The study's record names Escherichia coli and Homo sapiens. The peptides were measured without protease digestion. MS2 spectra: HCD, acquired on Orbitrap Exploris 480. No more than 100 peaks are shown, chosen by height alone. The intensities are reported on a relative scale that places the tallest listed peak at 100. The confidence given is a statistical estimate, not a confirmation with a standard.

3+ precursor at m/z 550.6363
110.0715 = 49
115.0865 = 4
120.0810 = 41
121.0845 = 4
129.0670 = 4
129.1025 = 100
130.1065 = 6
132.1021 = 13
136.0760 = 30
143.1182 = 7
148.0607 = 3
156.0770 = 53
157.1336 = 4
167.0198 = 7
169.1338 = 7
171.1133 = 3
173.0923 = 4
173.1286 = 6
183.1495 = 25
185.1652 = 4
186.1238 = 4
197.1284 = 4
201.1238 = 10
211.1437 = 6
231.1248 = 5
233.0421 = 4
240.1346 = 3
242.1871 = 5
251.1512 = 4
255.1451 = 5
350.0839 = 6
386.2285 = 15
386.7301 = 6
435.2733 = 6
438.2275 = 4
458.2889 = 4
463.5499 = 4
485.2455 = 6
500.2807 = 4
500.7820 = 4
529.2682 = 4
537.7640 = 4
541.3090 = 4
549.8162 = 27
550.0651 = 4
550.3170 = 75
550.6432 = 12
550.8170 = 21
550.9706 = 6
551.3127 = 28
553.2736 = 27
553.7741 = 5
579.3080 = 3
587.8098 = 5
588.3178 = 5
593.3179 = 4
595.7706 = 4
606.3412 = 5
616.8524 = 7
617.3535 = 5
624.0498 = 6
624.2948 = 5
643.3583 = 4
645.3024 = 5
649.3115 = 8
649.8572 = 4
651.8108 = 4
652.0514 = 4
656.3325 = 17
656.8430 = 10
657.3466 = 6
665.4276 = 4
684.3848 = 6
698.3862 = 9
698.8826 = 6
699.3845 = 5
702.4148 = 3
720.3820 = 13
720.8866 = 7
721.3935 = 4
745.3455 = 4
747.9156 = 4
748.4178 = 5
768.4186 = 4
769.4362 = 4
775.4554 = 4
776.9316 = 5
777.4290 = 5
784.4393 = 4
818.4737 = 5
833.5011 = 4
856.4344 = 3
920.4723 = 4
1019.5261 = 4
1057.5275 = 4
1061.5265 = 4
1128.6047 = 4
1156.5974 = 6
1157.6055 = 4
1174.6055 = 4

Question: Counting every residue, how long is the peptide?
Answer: It contains 14 residues.

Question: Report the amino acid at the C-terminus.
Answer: Histidine [H].

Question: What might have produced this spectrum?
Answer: PLKHLADRVAMYVH (confidence 99%)

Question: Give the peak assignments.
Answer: imm(H) = 110.07, imm(Y) = 136.08, y1 = 156.08, a2 = 183.15, b2 = 211.14, y2 = 255.15, y7 2+ = 438.23, b4-H2O = 458.29, y10 2+ = 587.81, b11 2+ = 616.85, b11 2+ 13C = 617.35, y11 2+ = 656.33, b12 2+ = 698.39, b12 2+ 13C = 698.88, b12 2+ 13C2 = 699.38, y12 2+ = 720.38, y12 2+ 13C = 720.89, y12 2+ 13C2 = 721.39, b13 2+ = 747.92, b13 2+ 13C = 748.42, y13-NH3 2+ = 768.42, b7 = 775.46, y13 2+ = 776.93, y13 2+ 13C = 777.43, y9 = 1061.53, y10-H2O = 1156.60, y10-H2O 13C = 1157.61, y10 = 1174.61

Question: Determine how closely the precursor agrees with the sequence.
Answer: Theoretical m/z 550.6363; mass error -0.1 ppm.

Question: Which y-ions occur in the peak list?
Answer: y1, y2, y7, y9, y10, y11, y12 and y13.

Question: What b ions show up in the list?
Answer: b2, b7, b11, b12 and b13.

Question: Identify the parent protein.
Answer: Proteasome subunit alpha type-3 (PSMA3, P25788, Homo sapiens), residues 108 to 121.